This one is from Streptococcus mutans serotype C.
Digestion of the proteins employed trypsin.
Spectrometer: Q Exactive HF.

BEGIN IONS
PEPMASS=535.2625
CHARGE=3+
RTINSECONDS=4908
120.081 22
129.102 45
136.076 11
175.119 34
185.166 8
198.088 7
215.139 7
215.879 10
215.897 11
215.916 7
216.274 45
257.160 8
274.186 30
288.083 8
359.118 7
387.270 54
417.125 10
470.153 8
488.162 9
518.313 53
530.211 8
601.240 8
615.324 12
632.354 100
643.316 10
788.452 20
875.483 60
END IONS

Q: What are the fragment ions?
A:
ion	m/z
y1	175.119
y2-NH3	257.160
y2	274.186
internal N[Deamidated]GD	288.083
b4	359.118
y3	387.270
internal N[Deamidated]GDE	417.125
b5-H2O	470.153
b5	488.162
y4	518.313
b6	601.240
y5-NH3	615.324
y5	632.354
y7	788.452
y8	875.483

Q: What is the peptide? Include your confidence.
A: AN[Deamidated]GDELQSGVNMLVR, probable

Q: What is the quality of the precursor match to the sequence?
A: The error is -0.9 ppm relative to the theoretical m/z of 535.2630.

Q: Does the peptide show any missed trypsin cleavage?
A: No, none.